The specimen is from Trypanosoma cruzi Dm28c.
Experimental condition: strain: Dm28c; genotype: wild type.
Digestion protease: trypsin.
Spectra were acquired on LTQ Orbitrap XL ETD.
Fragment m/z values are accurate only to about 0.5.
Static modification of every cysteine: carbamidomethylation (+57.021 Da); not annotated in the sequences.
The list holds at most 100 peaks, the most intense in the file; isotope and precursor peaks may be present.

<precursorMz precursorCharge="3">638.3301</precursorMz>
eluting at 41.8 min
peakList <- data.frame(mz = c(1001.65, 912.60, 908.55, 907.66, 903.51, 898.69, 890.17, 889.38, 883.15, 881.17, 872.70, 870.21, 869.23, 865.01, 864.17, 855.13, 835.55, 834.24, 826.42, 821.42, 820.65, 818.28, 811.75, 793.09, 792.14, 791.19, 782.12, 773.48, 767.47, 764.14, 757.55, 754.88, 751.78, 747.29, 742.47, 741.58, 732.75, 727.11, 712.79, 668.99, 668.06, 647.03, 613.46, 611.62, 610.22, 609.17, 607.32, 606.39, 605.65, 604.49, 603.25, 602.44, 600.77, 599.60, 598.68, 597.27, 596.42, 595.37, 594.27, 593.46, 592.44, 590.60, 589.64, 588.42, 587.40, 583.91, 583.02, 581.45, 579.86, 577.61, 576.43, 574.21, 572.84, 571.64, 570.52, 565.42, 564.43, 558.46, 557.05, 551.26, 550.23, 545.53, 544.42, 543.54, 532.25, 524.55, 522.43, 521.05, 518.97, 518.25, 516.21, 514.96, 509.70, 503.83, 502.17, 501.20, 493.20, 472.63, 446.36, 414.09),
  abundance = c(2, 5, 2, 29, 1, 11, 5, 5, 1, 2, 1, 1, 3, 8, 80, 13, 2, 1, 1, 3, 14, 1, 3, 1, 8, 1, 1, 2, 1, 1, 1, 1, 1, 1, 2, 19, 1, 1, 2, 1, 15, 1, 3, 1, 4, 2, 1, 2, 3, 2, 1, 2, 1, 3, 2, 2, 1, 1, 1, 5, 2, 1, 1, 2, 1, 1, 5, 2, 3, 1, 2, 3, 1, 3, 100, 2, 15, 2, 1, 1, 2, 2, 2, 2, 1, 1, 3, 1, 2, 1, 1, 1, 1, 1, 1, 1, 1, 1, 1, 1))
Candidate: VSSGTFAVEQDRGYAVVK
Assignment confidence: 0.95
Lower-ranked matches: none close
Modified residues: none
Calculated monoisotopic mass: 1911.9690 Da
Cleavages seen: 5 of 17
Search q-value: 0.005
Observed mass: 1911.968 Da
Ions assigned: 570.52 is y16-H2O+++, 583.02 is y10++, 668.06 is y12++ or b13++, 741.58 is y13++, 792.14 is y14++, 820.65 is y15++, 855.13 is y16-H2O++, 864.17 is y16++, 898.69 is y17-H2O++, 907.66 is y17++ or y8